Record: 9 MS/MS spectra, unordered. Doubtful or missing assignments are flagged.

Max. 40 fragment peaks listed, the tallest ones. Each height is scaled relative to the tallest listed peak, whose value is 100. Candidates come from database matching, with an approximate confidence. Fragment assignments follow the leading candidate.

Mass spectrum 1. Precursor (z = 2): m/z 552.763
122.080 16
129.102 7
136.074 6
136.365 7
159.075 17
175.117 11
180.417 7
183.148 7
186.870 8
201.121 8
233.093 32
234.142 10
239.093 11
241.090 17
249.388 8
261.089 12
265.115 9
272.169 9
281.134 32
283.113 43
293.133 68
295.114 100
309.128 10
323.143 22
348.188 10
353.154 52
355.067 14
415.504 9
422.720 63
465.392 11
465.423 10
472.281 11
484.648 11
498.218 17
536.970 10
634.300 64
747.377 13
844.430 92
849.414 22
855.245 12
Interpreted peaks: 844.430 y_8 | 634.300 y_6 | 422.720 y_8^2 | 233.093 a_2 | 747.377 y_7 | 261.089 b_2 | 234.142 y_2 | 129.102 y_1-H2O
Candidate peptides: {"MEPIDGDLSK": "very likely"}

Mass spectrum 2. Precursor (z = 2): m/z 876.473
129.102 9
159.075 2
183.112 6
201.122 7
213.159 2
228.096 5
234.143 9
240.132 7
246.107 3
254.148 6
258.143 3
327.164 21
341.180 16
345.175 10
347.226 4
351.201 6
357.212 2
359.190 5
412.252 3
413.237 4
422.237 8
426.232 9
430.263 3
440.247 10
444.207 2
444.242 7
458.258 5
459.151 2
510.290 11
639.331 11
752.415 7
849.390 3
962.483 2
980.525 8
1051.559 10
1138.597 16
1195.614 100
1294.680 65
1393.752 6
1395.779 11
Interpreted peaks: 1195.614 y_11 | 1294.680 y_12 | 341.180 b_4-H2O | 1138.597 y_10 | 639.331 y_5 | 510.290 y_4 | 345.175 int SASV | 440.247 b_5-H2O | 1051.559 y_9 | 129.102 y_1-H2O | 234.143 y_2 | 980.525 y_8 | 240.132 int ASV-H2O | 201.122 b_2 | 752.415 y_6 | 1393.752 y_13 | 183.112 b_2-H2O | 254.148 b_3-H2O | 458.258 b_5 | 228.096 int SAS-H2O | 359.190 b_4 | 413.237 int AEVI | 347.226 y_3 | 430.263 a_5 | 246.107 int SAS | 258.143 int ASV | 159.075 int SA | 357.212 int ASVV | 213.159 int VI
Candidate peptides: {"ISASVVGSAEVIEYISK": "near certain"}

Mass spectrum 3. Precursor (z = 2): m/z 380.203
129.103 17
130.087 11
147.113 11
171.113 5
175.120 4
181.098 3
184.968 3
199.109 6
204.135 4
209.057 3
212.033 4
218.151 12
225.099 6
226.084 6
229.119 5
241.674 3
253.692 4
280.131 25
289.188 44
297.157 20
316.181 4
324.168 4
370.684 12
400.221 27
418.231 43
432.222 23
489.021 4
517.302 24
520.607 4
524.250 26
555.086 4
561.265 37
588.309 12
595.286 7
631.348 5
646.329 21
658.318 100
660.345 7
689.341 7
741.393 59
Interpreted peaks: 289.188 y_3 | 418.231 y_4 | 400.221 y_4-H2O | 524.250 b_5-H2O | 517.302 y_5 | 129.103 y_1-H2O | 218.151 y_2 | 130.087 y_1-NH3 | 147.113 y_1 | 595.286 b_6-H2O | 226.084 b_2-NH3 | 225.099 b_2-H2O | 631.348 y_6 | 324.168 b_3-H2O
Candidate peptides: {"QNVEAAK": "near certain"}

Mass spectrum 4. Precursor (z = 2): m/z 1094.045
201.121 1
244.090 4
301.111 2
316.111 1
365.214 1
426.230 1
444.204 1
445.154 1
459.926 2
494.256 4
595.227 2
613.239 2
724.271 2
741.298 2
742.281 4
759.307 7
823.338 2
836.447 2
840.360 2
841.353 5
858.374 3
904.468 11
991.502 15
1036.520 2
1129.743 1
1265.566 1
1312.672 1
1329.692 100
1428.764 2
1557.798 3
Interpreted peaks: 1329.692 y_12 | 991.502 y_9 | 904.468 y_8 | 759.307 b_7 | 841.353 b_8-NH3 | 742.281 b_7-NH3 | 244.090 int NE | 494.256 y_4 | 1557.798 y_14 | 858.374 b_8 | 1428.764 y_13 | 301.111 int NEG | 613.239 b_6-NH3 | 741.298 b_7-H2O | 840.360 b_8-H2O | 426.230 int PLQS | 444.204 b_4 | 316.111 int EGE | 1312.672 y_12-NH3 | 365.214 y_3 | 201.121 b_2 | 445.154 int EGEE
Candidate peptides: {"SLNEGEEVPLQSPEAIEAFK": "very likely"}

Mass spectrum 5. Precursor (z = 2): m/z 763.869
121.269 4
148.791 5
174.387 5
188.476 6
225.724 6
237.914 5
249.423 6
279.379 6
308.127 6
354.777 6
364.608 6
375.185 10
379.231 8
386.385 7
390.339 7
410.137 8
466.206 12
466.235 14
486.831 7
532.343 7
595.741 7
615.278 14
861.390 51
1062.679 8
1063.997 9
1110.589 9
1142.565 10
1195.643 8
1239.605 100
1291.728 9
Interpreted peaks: 1239.605 y_12 | 861.390 y_8 | 1142.565 y_11 | 379.231 int PPAI
Candidate peptides: {"ESAPPAIPTENGSEK": "toss-up"}

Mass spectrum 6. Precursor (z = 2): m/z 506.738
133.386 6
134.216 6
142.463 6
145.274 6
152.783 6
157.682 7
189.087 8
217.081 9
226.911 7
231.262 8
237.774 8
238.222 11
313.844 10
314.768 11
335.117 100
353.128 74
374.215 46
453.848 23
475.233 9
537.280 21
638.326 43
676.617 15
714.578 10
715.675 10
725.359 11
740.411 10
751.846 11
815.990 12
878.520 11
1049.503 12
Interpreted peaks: 374.215 y_4 | 638.326 y_6 | 537.280 y_5 | 725.359 y_7 | 217.081 b_2 | 189.087 a_2
Candidate peptides: {"ESASTYAAGR": "near certain"}

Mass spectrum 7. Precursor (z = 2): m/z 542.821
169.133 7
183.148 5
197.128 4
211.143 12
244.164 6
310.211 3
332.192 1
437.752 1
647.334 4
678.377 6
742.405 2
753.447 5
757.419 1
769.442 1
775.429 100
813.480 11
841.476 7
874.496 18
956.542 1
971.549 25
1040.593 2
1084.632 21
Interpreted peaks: 775.429 y_6 | 971.549 y_8 | 1084.632 parent | 874.496 y_7 | 211.143 b_2 | 169.133 int PV-CO | 183.148 a_2 | 197.128 int PV | 310.211 b_3 | 757.419 y_6-H2O | 437.752 y_7^2
Candidate peptides: {"LPVNSRSRR": "very likely"}

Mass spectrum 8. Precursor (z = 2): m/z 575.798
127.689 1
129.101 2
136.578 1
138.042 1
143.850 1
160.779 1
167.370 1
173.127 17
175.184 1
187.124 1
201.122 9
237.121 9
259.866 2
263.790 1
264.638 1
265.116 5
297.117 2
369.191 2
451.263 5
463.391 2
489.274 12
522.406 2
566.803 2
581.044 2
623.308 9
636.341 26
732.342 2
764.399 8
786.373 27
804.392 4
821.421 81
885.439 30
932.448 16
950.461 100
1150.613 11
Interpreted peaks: 950.461 y_8 | 821.421 y_7 | 636.341 y_5 | 173.127 a_2 | 932.448 y_8-H2O | 489.274 y_4 | 201.122 b_2 | 764.399 y_6 | 804.392 y_7-NH3
Candidate peptides: {"SLEGQFNSLR": "near certain"}

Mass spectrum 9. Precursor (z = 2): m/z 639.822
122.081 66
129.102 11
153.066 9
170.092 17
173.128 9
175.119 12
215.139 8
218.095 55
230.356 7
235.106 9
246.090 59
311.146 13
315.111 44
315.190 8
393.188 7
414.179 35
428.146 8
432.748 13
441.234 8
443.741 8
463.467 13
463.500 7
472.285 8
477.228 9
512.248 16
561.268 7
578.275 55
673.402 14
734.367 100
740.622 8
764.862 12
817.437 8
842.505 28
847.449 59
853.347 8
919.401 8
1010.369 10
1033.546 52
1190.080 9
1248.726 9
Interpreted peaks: 734.367 y_8 | 246.090 b_2 | 847.449 y_9 | 218.095 a_2 | 578.275 y_6 | 1033.546 y_11 | 315.111 b_3-H2O | 414.179 b_4-H2O | 129.102 y_1-H2O | 477.228 y_5
Candidate peptides: {"NMSVIGVTGTDGK": "very likely"}

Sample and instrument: Sample origin: Arabidopsis thaliana. Protease used: trypsin. The mass spectrometer used for acquisition was Q Exactive. The software merged each recognised isotope cluster into one peak at charge 1.